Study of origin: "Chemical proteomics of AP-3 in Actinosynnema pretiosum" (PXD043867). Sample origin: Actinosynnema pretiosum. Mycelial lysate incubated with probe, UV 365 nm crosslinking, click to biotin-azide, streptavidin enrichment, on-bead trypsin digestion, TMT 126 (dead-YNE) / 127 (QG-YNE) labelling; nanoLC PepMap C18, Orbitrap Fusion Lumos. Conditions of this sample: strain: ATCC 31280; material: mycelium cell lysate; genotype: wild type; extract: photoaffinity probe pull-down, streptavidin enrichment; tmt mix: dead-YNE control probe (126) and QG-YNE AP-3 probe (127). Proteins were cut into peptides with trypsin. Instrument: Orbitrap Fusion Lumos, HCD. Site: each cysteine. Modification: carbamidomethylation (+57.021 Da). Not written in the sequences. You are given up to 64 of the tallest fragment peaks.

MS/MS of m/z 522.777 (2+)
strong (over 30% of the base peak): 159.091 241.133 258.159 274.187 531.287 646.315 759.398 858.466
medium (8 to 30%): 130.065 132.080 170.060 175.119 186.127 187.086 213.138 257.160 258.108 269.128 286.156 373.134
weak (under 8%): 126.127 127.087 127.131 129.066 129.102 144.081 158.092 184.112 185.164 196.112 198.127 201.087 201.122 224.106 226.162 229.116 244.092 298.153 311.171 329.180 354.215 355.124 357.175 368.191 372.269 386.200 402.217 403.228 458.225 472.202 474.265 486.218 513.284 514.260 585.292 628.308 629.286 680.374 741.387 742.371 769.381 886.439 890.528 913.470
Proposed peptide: WVLDGAEVR (near certain, 99%)
Modified residues: none; Elemental formula: C47H73N13O14; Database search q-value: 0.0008; Source protein: Biotin-dependent 3-methylcrotonyl-coenzyme A carboxylase alpha1 subunit (KCV87_24745, A0AA45L3R0); Location: 490-498; Organism: Actinosynnema pretiosum
Peak labels: 175.119 (y1), 274.187 (y2), 403.228 (y3), 474.265 (y4), 531.287 (y5), 646.315 (y6), 759.398 (y7), 858.466 (y8), 286.156 (b2), 514.260 (b4), 158.092 (y1-NH3), 257.160 (y2-NH3), 386.200 (y3-NH3), 628.308 (y6-H2O), 629.286 (y6-NH3), 741.387 (y7-H2O), 742.371 (y7-NH3), 258.159 (a2), 129.066 (internal GA), 201.087 (internal AE), 201.122 (internal LD-CO), 229.116 (internal LD), 244.092 (internal DGA), 258.108 (internal GAE), 357.175 (internal LDGA), 373.134 (internal DGAE), 159.091 (imm W)